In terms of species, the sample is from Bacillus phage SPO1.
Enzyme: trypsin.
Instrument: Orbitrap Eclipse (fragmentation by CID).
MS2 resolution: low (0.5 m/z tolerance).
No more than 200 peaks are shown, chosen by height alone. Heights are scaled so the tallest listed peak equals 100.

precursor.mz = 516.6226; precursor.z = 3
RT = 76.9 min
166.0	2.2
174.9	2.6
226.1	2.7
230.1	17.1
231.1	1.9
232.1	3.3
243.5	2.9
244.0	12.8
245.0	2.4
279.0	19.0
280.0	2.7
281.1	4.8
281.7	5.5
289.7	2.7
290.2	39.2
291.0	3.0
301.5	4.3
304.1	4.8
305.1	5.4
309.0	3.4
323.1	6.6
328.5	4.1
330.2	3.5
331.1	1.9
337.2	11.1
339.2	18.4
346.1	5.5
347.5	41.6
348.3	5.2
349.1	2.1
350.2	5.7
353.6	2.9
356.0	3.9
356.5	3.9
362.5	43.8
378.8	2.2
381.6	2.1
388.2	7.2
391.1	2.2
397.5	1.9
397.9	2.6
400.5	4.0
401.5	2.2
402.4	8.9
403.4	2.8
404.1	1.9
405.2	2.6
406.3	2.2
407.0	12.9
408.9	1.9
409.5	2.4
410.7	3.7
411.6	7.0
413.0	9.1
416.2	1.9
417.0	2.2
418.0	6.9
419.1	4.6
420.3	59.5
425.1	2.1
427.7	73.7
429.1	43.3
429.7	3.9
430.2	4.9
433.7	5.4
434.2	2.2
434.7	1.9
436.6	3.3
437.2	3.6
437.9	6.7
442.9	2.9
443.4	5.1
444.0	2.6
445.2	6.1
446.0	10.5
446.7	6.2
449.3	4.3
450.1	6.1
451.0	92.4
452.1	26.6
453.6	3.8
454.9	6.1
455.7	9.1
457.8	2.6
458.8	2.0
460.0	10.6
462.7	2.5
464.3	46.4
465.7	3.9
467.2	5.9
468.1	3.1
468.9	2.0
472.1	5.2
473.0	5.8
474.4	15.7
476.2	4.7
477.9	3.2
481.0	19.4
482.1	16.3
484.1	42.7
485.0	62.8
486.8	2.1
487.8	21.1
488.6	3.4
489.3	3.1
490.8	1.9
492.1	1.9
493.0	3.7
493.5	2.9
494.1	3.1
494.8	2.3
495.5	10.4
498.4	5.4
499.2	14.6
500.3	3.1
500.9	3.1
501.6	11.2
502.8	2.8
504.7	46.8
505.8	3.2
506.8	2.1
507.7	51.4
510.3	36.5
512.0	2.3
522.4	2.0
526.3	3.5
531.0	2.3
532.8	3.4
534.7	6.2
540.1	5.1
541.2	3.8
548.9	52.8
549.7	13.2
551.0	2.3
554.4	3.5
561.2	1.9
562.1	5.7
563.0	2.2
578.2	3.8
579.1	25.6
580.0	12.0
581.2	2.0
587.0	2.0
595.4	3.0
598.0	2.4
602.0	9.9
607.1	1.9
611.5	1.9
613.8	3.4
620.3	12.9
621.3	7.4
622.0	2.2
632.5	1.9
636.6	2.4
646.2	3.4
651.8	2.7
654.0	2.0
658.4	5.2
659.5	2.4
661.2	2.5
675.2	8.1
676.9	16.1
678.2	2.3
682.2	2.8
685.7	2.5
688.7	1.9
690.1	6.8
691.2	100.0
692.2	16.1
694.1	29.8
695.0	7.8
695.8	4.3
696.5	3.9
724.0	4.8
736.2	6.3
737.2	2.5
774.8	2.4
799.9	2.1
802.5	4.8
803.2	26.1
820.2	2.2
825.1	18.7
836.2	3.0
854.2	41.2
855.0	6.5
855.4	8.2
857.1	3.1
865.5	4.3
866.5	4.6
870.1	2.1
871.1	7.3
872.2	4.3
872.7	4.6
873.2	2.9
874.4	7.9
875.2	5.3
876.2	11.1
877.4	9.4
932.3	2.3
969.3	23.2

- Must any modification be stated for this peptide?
  Yes. On the peptide: a TMTpro tag on the N-terminus and a TMTpro tag on K8.

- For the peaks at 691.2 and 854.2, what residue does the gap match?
  For a gap of 163.0, the match is tyrosine (Y), with residue mass 163.1.

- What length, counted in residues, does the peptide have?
  Number of residues: 8.

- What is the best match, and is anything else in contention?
  [TMTpro]-DLSAYDQK[TMTpro]
Assignment confidence: near certain, 99%

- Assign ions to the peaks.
  b4: 691.2
y1: 451.0
b5++: 427.7
b6++: 485.0
b7++: 548.9
y5++: 464.3
y4++: 429.1
y3++: 347.5
b5: 854.2
y2++: 290.2
y3: 694.1
y1 13C: 452.1
y2: 579.1
b6: 969.3
b4 13C: 692.2
y6-H2O++: 499.2
b3: 620.3
y2 13C: 580.0
b4-H2O++: 337.2
y3 13C: 695.0

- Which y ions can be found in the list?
  y1, y2, y3, y4 and y5.